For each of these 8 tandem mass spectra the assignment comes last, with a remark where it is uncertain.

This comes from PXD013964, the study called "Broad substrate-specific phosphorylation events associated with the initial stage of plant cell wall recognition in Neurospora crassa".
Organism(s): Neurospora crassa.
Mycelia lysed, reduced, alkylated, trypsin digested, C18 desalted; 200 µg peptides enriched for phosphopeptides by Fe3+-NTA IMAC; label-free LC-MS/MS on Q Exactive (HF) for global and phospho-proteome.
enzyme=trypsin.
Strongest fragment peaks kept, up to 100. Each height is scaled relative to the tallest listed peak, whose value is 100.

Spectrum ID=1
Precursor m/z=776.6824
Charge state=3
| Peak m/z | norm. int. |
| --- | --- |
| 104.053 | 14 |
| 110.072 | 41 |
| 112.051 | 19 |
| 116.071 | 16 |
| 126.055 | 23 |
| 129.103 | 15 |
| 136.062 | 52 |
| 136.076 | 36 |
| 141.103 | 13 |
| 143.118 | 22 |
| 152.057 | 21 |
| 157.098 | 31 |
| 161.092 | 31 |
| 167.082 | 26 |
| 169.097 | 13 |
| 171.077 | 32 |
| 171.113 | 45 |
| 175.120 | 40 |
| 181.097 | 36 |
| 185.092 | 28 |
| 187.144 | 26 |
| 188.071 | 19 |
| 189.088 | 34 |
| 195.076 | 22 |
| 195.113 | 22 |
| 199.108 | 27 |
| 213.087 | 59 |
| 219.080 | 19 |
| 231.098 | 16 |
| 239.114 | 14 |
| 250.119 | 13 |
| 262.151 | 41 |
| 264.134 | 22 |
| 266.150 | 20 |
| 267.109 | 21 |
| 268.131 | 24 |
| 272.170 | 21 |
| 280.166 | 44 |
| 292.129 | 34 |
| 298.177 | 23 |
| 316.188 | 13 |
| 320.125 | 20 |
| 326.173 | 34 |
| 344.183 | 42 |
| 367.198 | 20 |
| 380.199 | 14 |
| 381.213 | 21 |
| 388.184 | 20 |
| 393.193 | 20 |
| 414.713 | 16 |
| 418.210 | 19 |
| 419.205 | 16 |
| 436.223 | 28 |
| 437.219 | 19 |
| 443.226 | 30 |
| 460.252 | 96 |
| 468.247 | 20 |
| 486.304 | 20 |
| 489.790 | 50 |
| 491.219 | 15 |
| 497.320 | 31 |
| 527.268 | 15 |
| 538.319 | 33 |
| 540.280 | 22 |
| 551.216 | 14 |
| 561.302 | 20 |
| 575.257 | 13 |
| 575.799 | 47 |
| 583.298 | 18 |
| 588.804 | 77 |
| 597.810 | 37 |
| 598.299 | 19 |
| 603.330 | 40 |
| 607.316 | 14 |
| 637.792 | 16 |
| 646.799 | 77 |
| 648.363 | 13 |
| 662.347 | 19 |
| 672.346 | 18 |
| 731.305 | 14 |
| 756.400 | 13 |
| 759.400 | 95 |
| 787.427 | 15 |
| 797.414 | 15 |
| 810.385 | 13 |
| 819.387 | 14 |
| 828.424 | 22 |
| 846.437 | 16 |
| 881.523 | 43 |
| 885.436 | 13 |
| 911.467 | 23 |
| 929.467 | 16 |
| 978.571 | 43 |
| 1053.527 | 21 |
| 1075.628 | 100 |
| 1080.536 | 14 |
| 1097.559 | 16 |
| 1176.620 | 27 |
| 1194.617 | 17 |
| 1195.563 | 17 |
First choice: TSSGMSPTVTSPPATS[+79.9663]PTTPSTR
Chance of being right: 0.75
Runners-up: TSSGMSPTVTSPPAT[+79.9663]SPTTPSTR (0.20)
Same sequence; the site is what is uncertain.
Ions assigned (first sequence): M immonium = 104.053, a2 = 161.092, b2-H2O = 171.077, y1 = 175.120, b2 = 189.088, internal PPA = 266.150, internal PTV-H2O = 280.166, internal PTV = 298.177, internal PPAT = 367.198, y7 2+ = 380.199, y8-H3PO4 2+ = 414.713, y4-NH3 = 443.226, y4 = 460.252, b6 = 551.216, y5 = 561.302, y12-H3PO4 2+ = 597.810, y12-H2O 2+ = 637.792, y12 2+ = 646.799, y6 = 662.347, b8-H2O = 731.305, y7 = 759.400, y8-H3PO4 = 828.424, y9-H3PO4 = 929.467, y11-H3PO4 = 1097.559, y12-H3PO4 = 1194.617

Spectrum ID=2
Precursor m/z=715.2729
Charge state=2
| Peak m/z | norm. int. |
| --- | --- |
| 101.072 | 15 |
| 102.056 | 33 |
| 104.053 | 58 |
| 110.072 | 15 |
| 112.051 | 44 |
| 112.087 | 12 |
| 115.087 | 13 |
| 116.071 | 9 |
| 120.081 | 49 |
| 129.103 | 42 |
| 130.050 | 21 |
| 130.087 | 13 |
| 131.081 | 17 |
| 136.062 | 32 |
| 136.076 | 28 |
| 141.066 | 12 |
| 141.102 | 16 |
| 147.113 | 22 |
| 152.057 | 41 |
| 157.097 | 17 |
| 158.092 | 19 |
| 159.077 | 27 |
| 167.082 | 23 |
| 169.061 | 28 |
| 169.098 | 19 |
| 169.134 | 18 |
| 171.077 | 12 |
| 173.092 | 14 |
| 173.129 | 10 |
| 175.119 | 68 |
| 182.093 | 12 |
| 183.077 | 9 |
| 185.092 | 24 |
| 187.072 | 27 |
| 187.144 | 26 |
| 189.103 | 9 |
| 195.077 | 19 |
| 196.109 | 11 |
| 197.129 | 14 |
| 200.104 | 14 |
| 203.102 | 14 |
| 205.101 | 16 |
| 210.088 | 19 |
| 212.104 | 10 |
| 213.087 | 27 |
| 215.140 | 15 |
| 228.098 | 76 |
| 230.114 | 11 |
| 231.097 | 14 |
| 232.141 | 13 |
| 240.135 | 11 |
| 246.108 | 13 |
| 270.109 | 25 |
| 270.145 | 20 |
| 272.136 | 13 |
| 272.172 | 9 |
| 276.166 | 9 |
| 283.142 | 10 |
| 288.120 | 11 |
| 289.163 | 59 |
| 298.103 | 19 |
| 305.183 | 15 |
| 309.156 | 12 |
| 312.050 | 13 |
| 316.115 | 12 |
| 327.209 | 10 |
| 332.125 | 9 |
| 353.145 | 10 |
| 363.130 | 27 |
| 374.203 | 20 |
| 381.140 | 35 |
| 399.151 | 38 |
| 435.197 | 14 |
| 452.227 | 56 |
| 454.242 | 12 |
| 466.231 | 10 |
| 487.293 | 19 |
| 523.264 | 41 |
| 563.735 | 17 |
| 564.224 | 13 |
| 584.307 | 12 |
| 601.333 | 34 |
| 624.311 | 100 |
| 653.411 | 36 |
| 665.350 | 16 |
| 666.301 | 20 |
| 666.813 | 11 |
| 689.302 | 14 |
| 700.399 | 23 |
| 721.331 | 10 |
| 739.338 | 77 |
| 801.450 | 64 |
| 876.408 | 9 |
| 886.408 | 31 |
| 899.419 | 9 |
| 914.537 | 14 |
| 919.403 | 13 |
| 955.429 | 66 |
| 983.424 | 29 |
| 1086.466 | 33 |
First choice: GSTMS[+79.9663]FDTAYGGR
Chance of being right: 0.99
Runners-up: n/a
Mods: phosphorylation on S5
Matched intensity: 37%
Order taken from the database: G1-T3, M4-S5
Ions assigned: M immonium = 104.053, R-NH3 immonium = 112.087, F immonium = 120.081, Y immonium = 136.076, y1-NH3 = 158.092, y1 = 175.119, b3-H2O = 228.098, y2 = 232.141, b3 = 246.108, internal DTA-H2O = 270.109, y3-NH3 = 272.136, internal DTA = 288.120, y3 = 289.163, y4-NH3 = 435.197, y4 = 452.227, y5 = 523.264, y6 = 624.311, y7-H2O = 721.331, y7 = 739.338, y8 = 886.408, y9-H3PO4 = 955.429, y10-H3PO4 = 1086.466

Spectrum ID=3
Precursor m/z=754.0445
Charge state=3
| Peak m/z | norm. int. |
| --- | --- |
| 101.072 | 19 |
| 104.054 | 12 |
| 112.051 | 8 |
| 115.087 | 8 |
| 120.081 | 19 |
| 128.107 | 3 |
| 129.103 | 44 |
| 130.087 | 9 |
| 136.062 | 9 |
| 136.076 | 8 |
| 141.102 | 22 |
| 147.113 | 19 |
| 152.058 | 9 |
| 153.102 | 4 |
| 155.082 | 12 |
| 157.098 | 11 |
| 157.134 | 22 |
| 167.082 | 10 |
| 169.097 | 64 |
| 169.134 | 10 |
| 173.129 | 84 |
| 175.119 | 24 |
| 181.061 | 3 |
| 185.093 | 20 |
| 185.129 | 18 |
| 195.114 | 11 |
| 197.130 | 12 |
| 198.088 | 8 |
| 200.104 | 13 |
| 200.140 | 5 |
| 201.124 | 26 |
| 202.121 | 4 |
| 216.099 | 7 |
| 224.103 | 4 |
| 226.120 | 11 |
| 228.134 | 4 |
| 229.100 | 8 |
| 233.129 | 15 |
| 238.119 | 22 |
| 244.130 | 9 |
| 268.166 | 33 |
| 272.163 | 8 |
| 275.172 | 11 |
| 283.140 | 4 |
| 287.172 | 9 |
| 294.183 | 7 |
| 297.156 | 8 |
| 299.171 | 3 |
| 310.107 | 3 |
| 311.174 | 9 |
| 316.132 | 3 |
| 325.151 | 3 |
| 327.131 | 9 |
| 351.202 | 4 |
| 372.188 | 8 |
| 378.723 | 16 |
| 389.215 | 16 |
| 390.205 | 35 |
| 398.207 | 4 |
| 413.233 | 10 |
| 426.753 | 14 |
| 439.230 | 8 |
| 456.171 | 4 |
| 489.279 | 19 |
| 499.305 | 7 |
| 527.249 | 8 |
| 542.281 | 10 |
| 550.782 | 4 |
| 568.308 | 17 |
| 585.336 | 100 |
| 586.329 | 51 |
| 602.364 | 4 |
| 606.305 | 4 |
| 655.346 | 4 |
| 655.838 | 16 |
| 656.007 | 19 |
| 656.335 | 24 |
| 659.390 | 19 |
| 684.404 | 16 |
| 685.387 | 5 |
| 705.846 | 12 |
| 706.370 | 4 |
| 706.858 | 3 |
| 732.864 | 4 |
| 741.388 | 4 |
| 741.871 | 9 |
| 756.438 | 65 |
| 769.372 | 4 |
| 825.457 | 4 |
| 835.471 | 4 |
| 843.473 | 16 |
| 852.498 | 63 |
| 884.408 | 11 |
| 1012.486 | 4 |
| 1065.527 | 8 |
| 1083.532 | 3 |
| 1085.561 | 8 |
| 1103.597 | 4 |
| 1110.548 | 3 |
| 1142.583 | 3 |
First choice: TVS[+79.9663]QEELDKAQVPAVPVNGAK
Chance of being right: 0.90
Runners-up: T[+79.9663]VSQEELDKAQVPAVPVNGAK (0.10)
Same sequence; the site is what is uncertain.
Mods: phosphorylation on S3
Matched intensity: 42%
Order taken from the database: T1-V2, S3-V12, P13-A14, P16-V17, G19-A20
Ions assigned (first sequence): Q immonium = 101.072, y1-H2O = 129.103, y1-NH3 = 130.087, y1 = 147.113, a2 = 173.129, y4 2+ = 195.114, y2-H2O = 200.140, b2 = 201.124, internal VPA = 268.166, y3 = 275.172, internal AQV = 299.171, internal PVN = 311.174, y4-NH3 = 372.188, y4 = 389.215, b4-H3PO4 = 398.207, y9 2+ = 426.753, internal PVNGA = 439.230, b5-H3PO4 = 527.249, y6-NH3 = 568.308, y6 = 585.336, b11-H3PO4 2+ = 606.305, b12-H3PO4 2+ = 655.838, b12-H3PO4 2+ M+1 = 656.335, y7 = 684.404, b7-H3PO4 = 769.372, y9-NH3 = 835.471, y9 = 852.498, b8-H3PO4 = 884.408, b10-H3PO4 = 1083.532

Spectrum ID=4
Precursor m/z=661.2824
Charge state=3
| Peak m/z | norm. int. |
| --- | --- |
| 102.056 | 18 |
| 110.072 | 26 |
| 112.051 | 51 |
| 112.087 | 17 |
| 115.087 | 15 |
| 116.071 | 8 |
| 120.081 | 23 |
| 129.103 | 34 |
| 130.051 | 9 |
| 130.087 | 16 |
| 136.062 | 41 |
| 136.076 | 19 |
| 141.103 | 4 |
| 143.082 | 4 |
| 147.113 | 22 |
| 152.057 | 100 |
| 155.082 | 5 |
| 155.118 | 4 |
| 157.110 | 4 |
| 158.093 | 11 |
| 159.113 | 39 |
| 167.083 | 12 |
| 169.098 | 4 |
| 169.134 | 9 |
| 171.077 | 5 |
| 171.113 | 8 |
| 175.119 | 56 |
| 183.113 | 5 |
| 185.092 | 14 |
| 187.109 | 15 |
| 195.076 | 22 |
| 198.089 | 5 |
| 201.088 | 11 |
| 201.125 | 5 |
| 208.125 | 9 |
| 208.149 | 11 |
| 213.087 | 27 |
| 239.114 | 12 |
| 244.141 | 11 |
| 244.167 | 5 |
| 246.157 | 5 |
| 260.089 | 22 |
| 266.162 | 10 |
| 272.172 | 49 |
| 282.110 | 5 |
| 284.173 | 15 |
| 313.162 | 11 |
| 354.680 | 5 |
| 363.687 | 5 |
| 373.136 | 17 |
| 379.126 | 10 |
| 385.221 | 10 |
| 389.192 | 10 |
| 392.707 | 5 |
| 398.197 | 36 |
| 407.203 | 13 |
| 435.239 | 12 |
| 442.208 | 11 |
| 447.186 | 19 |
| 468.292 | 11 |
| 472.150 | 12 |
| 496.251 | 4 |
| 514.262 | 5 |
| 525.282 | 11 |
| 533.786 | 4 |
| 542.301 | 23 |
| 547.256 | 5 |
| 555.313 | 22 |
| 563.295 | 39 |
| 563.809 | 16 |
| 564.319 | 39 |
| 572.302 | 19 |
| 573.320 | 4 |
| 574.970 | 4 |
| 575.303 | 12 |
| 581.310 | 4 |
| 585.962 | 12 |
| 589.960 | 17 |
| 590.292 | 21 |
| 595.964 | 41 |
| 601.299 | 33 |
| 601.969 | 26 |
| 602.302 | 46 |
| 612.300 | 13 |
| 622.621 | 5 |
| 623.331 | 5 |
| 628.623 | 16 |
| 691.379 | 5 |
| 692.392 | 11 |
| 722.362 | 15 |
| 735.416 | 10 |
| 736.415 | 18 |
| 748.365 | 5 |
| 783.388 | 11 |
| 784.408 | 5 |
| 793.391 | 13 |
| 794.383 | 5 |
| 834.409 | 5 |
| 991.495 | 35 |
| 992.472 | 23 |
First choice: RSS[+79.9663]EQRS[+79.9663]PTAFNTNAR
Chance of being right: 0.80
Runners-up: RS[+79.9663]SEQRS[+79.9663]PTAFNTNAR (0.10)
Same sequence; the site is what is uncertain.
Ions assigned (first sequence): E immonium = 102.056, R-NH3 immonium = 112.087, F immonium = 120.081, y1-H2O = 157.110, y1-NH3 = 158.093, y1 = 175.119, b2 = 244.141, y2 = 246.157, b3-H3PO4 = 313.162, b6-H3PO4 2+ = 363.687, b4-H3PO4 = 442.208, b7-H3PO4 2+ = 447.186, y9 2+ = 496.251, precursor-H3PO4 3+ = 628.623, y6 = 722.362, y7 = 793.391, y9 = 991.495

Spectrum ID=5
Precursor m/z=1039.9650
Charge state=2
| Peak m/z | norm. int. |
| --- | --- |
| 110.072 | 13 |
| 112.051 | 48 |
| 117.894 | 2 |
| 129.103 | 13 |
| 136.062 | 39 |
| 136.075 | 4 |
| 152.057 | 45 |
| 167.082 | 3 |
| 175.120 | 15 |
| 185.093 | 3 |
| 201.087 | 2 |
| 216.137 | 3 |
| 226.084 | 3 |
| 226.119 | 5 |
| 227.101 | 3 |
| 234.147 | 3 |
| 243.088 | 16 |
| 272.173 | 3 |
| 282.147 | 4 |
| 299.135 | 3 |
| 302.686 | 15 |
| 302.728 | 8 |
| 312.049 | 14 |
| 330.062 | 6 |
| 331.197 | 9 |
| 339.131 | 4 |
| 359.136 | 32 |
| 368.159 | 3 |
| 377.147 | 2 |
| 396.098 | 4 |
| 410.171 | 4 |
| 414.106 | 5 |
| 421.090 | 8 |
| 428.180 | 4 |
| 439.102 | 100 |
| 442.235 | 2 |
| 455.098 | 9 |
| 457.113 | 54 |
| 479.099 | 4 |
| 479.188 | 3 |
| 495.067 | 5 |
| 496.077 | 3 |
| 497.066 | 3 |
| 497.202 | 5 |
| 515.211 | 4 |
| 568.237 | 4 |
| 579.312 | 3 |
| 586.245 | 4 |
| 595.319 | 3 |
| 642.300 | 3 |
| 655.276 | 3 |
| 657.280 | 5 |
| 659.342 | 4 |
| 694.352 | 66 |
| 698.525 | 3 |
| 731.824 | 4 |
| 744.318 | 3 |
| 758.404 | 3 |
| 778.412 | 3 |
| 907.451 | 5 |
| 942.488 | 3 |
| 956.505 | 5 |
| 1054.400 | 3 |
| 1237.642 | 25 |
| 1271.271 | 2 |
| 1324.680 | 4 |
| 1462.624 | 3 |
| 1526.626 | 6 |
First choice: AESSAS[+79.9663]AASPPSPTVAQEPSK
Chance of being right: 0.50
Runners-up: AESS[+79.9663]ASAASPPSPTVAQEPSK (0.25); AES[+79.9663]SASAASPPSPTVAQEPSK (0.10); AESSASAAS[+79.9663]PPSPTVAQEPSK (0.05)
Same sequence; the site is what is uncertain.
Ions assigned (first sequence): y1-H2O = 129.103, b2 = 201.087, y2-H2O = 216.137, y2 = 234.147, y3 = 331.197, b5-H2O = 428.180, b6-H3PO4 = 515.211, b7-H3PO4 = 586.245, b8-H3PO4 = 657.280, y6 = 659.342, b9-H3PO4 = 744.318, y7 = 758.404, y9 = 956.505, y12 = 1237.642, y13 = 1324.680

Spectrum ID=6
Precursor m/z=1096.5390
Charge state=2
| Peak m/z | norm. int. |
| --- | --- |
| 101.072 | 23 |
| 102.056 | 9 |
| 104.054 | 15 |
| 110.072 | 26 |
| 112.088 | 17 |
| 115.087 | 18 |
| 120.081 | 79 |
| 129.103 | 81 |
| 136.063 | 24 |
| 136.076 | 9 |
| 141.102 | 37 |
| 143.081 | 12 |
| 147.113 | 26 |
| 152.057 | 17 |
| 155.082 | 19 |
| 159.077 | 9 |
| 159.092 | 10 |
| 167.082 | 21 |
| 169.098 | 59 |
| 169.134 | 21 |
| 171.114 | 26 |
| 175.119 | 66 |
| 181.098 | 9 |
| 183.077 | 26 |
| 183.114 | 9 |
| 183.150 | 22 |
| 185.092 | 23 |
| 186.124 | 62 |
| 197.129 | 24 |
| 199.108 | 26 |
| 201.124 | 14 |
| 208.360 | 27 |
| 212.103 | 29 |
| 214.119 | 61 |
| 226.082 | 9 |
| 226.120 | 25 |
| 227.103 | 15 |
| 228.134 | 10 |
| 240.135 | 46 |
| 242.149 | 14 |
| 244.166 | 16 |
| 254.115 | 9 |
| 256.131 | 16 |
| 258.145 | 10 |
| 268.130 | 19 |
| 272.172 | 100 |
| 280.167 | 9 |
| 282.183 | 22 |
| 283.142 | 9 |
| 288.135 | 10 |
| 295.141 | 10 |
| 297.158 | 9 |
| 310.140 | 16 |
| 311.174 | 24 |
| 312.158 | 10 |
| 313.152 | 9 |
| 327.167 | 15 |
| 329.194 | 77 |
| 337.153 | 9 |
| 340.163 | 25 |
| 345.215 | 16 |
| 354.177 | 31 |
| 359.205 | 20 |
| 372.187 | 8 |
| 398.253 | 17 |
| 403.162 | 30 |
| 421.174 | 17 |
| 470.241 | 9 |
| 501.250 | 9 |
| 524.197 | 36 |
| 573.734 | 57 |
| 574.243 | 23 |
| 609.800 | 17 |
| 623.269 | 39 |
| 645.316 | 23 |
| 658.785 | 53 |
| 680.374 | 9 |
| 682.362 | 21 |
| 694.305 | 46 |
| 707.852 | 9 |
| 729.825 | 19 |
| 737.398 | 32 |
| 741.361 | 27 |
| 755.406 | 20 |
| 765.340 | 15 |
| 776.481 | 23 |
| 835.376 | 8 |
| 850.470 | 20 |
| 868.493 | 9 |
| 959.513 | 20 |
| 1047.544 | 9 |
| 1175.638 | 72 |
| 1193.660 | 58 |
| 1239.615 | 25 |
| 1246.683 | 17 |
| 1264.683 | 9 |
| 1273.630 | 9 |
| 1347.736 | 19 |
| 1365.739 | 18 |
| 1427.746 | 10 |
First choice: NVGTFDLTAPVELGPLES[+79.9663]PR
Chance of being right: 0.80
Runners-up: NVGTFDLT[+79.9663]APVELGPLESPR (0.15)
Same sequence; the site is what is uncertain.
Ions assigned (first sequence): E immonium = 102.056, R-NH3 immonium = 112.088, F immonium = 120.081, y1 = 175.119, a2 = 186.124, b2 = 214.119, internal VGT-H2O = 240.135, b3-NH3 = 254.115, internal VGT = 258.145, y2 = 272.172, b4-H2O = 354.177, b4 = 372.187, internal GTFD = 421.174, y4-H3PO4 = 470.241, b5-H2O = 501.250, y6-H3PO4 = 680.374, y7-H3PO4 = 737.398, y7 = 835.376, y8-H3PO4 = 850.470, precursor-H3PO4 2+ = 1047.544, y11-H3PO4 = 1175.638, y12-H3PO4 = 1246.683, y11 = 1273.630, y13-H3PO4 = 1347.736

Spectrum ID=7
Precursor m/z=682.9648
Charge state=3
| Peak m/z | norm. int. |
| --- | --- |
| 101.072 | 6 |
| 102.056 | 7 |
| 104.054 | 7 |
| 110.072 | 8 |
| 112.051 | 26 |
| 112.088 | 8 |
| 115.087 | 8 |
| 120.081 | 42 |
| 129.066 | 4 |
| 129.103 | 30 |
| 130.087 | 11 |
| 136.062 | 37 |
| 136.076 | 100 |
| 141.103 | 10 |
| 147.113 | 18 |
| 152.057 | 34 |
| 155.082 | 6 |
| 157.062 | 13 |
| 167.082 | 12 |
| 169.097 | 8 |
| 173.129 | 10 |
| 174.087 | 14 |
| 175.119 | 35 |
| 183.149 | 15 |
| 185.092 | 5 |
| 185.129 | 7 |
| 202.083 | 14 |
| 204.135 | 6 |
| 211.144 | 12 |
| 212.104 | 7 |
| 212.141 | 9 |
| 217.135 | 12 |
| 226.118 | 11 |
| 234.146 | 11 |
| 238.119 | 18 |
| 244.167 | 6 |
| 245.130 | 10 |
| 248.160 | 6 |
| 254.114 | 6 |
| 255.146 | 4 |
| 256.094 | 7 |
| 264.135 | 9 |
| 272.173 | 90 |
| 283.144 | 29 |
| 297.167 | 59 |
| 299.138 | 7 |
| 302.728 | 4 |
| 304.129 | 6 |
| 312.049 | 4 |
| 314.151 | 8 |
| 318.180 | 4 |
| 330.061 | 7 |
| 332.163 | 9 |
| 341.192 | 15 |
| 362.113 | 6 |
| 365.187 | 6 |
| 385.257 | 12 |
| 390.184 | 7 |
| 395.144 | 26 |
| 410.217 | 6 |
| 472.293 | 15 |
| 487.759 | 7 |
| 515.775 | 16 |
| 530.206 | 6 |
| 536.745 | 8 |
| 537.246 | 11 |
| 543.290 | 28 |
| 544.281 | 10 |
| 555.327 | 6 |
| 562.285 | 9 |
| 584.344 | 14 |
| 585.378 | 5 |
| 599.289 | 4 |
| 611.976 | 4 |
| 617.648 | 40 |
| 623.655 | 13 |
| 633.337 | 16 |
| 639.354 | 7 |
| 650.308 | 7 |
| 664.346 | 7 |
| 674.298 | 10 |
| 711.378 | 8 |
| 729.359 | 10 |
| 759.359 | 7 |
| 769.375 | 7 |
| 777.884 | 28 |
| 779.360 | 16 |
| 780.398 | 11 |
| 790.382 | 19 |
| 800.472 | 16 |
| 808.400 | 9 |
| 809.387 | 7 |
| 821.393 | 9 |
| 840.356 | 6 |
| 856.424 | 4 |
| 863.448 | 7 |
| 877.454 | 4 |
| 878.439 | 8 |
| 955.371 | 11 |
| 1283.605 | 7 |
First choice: GRT[+79.9663]PPGASDSYVPSRS[+79.9663]PR
Chance of being right: 0.85
Runners-up: n/a
Mods: phosphorylation on T3 and phosphorylation on S16
Matched intensity: 33%
Order taken from the database: G1-T3, P4-Y11, P13-S16
Ions assigned: R-NH3 immonium = 112.088, Y immonium = 136.076, y1 = 175.119, internal PGA = 226.118, y2-NH3 = 255.146, y2 = 272.173, b3-H3PO4 = 297.167, y3-H3PO4 = 341.192, y6 2+ = 390.184, b3 = 395.144, y9-H3PO4 2+ = 515.775, precursor-H3PO4 3+ = 650.308, b13-H2O 2+ = 674.298, y14-H3PO4 2+ = 729.359, y15-H3PO4 2+ = 777.884, y6 = 779.360, b9-H3PO4 = 821.393, y7 = 878.439

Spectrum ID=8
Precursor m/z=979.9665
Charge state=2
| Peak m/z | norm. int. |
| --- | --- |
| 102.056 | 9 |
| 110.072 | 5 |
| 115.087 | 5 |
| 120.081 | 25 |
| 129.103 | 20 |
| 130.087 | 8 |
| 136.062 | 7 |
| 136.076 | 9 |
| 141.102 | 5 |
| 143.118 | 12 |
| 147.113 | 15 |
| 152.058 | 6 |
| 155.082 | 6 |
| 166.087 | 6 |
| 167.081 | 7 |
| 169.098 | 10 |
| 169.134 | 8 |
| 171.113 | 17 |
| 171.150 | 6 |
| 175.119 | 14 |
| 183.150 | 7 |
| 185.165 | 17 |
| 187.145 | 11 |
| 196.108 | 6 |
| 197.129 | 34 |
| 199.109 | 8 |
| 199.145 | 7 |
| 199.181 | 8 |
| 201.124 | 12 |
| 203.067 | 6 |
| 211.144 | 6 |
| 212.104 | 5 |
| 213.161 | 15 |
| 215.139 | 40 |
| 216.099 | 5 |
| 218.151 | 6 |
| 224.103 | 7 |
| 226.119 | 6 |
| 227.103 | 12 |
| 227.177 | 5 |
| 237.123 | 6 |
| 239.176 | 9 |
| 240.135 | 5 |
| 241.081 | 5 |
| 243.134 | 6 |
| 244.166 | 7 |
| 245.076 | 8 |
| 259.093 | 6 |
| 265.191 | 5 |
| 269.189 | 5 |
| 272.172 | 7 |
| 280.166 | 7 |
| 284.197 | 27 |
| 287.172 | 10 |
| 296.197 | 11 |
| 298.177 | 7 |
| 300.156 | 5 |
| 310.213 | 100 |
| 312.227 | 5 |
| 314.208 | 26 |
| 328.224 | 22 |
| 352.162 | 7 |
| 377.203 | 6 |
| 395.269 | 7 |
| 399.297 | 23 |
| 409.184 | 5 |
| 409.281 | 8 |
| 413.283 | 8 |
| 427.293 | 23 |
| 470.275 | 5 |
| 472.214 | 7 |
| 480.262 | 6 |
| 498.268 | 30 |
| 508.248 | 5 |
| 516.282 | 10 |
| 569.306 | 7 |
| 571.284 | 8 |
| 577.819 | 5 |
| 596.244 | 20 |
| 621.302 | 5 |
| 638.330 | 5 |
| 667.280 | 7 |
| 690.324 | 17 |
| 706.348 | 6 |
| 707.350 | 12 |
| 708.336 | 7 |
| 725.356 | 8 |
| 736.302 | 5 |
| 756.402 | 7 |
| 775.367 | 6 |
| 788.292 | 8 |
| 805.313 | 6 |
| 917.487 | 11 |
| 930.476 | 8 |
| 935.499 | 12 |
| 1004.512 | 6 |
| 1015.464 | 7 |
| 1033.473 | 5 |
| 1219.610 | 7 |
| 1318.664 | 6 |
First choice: LTLVVTNSPLSS[+79.9663]APNS[+79.9663]AK
Chance of being right: 0.65
Runners-up: LTLVVTNS[+79.9663]PLSSAPNS[+79.9663]AK (0.25); LTLVVTNSPLS[+79.9663]SAPNS[+79.9663]AK (0.10)
Same sequence; the site is what is uncertain.
Ions assigned (first sequence): y1-H2O = 129.103, y1-NH3 = 130.087, y1 = 147.113, a2 = 187.145, b2-H2O = 197.129, y2-NH3 = 201.124, b2 = 215.139, y2 = 218.151, internal SPL-H2O = 280.166, y3-H3PO4 = 287.172, internal TLV-H2O = 296.197, internal SPL = 298.177, b3-H2O = 310.213, internal LVV = 312.227, internal TLV = 314.208, b3 = 328.224, a4 = 399.297, b4-H2O = 409.281, b4 = 427.293, y5-H3PO4 = 498.268, y6-H3PO4 = 569.306, y5 = 596.244, y6 = 667.280, y7-H3PO4 = 736.302, y10-H3PO4 = 1033.473